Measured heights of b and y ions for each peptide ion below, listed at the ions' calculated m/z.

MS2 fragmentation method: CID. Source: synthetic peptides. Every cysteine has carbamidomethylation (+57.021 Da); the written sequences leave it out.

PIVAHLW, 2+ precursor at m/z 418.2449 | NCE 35
205.097:19%[y1] 211.144:31%[b2] 259.658:13%[b5^2] 310.213:6%[b3] 316.200:22%[b6^2]
318.181:27%[y2] 381.250:3%[b4] 455.240:5%[y3] 518.309:43%[b5] 526.277:14%[y4]
625.346:100%[y5] 631.393:34%[b6] 738.430:12%[y6]

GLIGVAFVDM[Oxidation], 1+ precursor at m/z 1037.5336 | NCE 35
341.218:2%[b4] 380.149:9%[y3] 440.287:8%[b5] 511.324:16%[b6] 527.217:51%[y4]
598.254:45%[y5] 658.392:72%[b7] 697.323:7%[y6] 754.344:35%[y7] 757.461:100%[b8]
867.428:27%[y8] 872.488:54%[b9]

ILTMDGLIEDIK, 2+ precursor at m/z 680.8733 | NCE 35
227.175:13%[b2] 260.197:10%[y2] 328.223:11%[b3] 365.721:2%[y6^2] 375.224:8%[y3]
504.266:23%[y4] 567.789:29%[y10^2] 574.291:15%[b5] 617.350:23%[y5] 624.331:5%[y11^2]
631.312:3%[b6] 730.435:5%[y6] 744.396:6%[b7] 787.456:32%[y7] 857.480:8%[b8]
902.483:40%[y8] 986.523:6%[b9] 1033.523:24%[y9] 1101.550:11%[b10] 1134.571:100%[y10]
1214.634:6%[b11] 1247.655:3%[y11]

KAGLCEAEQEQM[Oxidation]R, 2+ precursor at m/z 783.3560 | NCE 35
322.154:8%[y2] 370.245:25%[b4] 450.213:37%[y3] 530.276:19%[b5] 558.753:4%[b10^2]
579.255:40%[y4] 598.737:15%[y9^2] 622.782:2%[b11^2] 655.279:6%[y10^2] 659.318:44%[b6]
683.790:8%[y11^2] 696.300:4%[b12^2] 707.314:79%[y5] 719.308:63%[y12^2] 730.355:35%[b7]
836.357:60%[y6] 859.398:77%[b8] 907.394:100%[y7] 987.456:31%[b9] 1036.436:60%[y8]
1116.499:63%[b10] 1196.467:81%[y9] 1244.558:21%[b11] 1309.551:12%[y10] 1366.573:44%[y11]
1391.593:10%[b12] 1437.610:35%[y12]

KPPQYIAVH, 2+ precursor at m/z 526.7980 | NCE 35
156.077:7%[y1] 226.155:4%[b2] 255.145:3%[y2] 326.182:3%[y3] 399.729:1%[b7^2]
414.224:8%[y7^2] 439.266:3%[y4] 451.266:2%[b4] 462.751:100%[y8^2] 602.330:2%[y5]
614.330:2%[b5] 727.414:4%[b6] 730.388:2%[y6] 798.451:5%[b7] 827.441:21%[y7]
897.519:38%[b8] 924.494:9%[y8]

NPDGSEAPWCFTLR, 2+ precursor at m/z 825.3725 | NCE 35
384.151:2%[b4] 389.251:5%[y3] 471.183:3%[b5] 490.245:1%[y7^2] 525.763:2%[y8^2]
536.319:6%[y4] 600.226:10%[b6] 662.311:2%[y11^2] 671.263:27%[b7] 696.350:7%[y5]
719.825:3%[y12^2] 768.316:25%[b8] 882.429:3%[y6] 954.395:2%[b9] 979.482:100%[y7]
1050.519:39%[y8] 1114.426:2%[b10] 1179.562:11%[y9] 1261.494:2%[b11] 1266.594:5%[y10]
1323.615:17%[y11] 1438.642:3%[y12] 1475.626:2%[b13]

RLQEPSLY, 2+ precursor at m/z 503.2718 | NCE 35
182.081:36%[y1] 295.165:10%[y2] 398.251:12%[b3] 412.735:14%[b7^2] 479.250:34%[y4]
527.294:37%[b4] 608.293:7%[y5] 624.346:1%[b5] 711.378:17%[b6] 824.462:100%[b7]

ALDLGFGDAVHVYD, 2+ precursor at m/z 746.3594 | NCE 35
297.108:11%[y2] 300.155:26%[b3] 396.177:4%[y3] 409.688:2%[y7^2] 413.239:13%[b4]
438.198:1%[y8^2] 470.261:17%[b5] 511.733:3%[y9^2] 533.235:50%[y4] 540.243:5%[y10^2]
548.775:8%[b11^2] 596.785:12%[y11^2] 598.309:29%[b12^2] 617.329:55%[b6] 632.304:18%[y5]
654.299:35%[y12^2] 674.351:23%[b7] 679.841:100%[b13^2] 703.341:40%[y6] 710.841:22%[y13^2]
789.378:14%[b8] 818.368:17%[y7] 860.415:13%[b9] 875.389:70%[y8] 959.483:38%[b10]
1022.458:38%[y9] 1079.479:70%[y10] 1096.542:11%[b11] 1192.563:18%[y11] 1195.611:33%[b12]
1307.590:12%[y12]

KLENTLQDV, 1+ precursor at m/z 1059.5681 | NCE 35
361.172:2%[y3] 371.229:4%[b3] 485.272:5%[b4] 586.320:10%[b5] 689.346:3%[y6]
699.404:36%[b6] 818.389:2%[y7] 827.462:38%[b7] 931.473:4%[y8] 942.489:100%[b8]

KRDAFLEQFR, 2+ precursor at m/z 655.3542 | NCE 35
285.203:24%[b2] 322.187:9%[y2] 366.214:6%[b6^2] 400.230:34%[b3] 420.224:1%[y6^2]
430.735:3%[b7^2] 450.246:70%[y3] 455.743:1%[y7^2] 471.267:7%[b4] 494.764:4%[b8^2]
513.256:3%[y8^2] 568.298:12%[b9^2] 579.289:16%[y4] 591.307:88%[y9^2] 618.336:10%[b5]
692.373:18%[y5] 731.420:16%[b6] 839.441:24%[y6] 860.462:81%[b7] 910.478:84%[y7]
988.521:18%[b8] 1025.505:100%[y8] 1135.589:25%[b9] 1181.606:4%[y9]

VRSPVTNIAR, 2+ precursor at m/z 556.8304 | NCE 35
175.119:26%[y1] 246.156:5%[y2] 256.177:30%[b2] 287.669:4%[y5^2] 320.692:1%[b6^2]
343.209:17%[b3] 359.240:5%[y3] 377.714:4%[b7^2] 385.730:8%[y7^2] 429.246:6%[y8^2]
434.256:7%[b8^2] 440.262:2%[b4] 469.775:4%[b9^2] 473.283:8%[y4] 507.296:8%[y9^2]
539.330:57%[b5] 574.331:21%[y5] 640.378:6%[b6] 673.399:7%[y6] 754.421:31%[b7]
770.452:80%[y7] 857.484:100%[y8] 867.505:19%[b8] 938.542:44%[b9]

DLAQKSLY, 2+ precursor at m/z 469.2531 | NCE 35
182.081:52%[y1] 229.118:45%[b2] 255.650:2%[y4^2] 295.165:8%[y2] 300.155:21%[b3]
355.198:12%[y6^2] 378.716:5%[b7^2] 382.197:3%[y3] 411.740:3%[y7^2] 428.214:9%[b4]
510.292:20%[y4] 556.309:4%[b5] 638.351:37%[y5] 643.341:9%[b6] 709.388:95%[y6]
756.425:100%[b7]

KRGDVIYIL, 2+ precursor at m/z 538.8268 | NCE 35
245.186:7%[y2] 408.249:4%[y3] 416.737:22%[b7^2] 457.252:2%[b4] 473.279:100%[b8^2]
521.333:4%[y4] 556.320:2%[b5] 669.404:18%[b6] 832.468:23%[b7] 945.552:4%[b8]